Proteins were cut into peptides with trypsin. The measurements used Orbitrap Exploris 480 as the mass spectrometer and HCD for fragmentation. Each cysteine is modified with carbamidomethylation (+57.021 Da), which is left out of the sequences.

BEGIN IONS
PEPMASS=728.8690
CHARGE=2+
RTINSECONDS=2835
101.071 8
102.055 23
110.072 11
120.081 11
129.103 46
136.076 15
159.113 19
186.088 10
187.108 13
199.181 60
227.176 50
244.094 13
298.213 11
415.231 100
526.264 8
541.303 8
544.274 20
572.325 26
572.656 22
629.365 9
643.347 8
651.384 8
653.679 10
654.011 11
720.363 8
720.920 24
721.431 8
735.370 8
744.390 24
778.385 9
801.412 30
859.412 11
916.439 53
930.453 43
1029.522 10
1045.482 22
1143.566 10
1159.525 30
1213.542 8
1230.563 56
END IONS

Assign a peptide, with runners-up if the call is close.
LLANEGDTVEPGNK
Posterior probability: 0.99
Alternative assignments: none

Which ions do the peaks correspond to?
[(102.055, "imm E"), (129.103, "y1-H2O"), (186.088, "internal AN"), (199.181, "a2"), (227.176, "b2"), (244.094, "internal NE"), (298.213, "b3"), (415.231, "y4"), (526.264, "y5-H2O"), (541.303, "b5"), (544.274, "y5"), (643.347, "y6"), (720.363, "parent-NH3 2+"), (744.390, "y7"), (859.412, "y8"), (916.439, "y9"), (1045.482, "y10"), (1159.525, "y11"), (1213.542, "y12-NH3"), (1230.563, "y12")]

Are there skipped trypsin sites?
Zero.

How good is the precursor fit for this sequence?
Expected m/z 728.8675; deviation +2.0 ppm.

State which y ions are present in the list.
y4, y5, y6, y7, y8, y9, y10, y11 and y12.

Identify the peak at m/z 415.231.
The ion observed at m/z 415.231 is y4. It represents the last 4 residues (PGNK), charge 1+.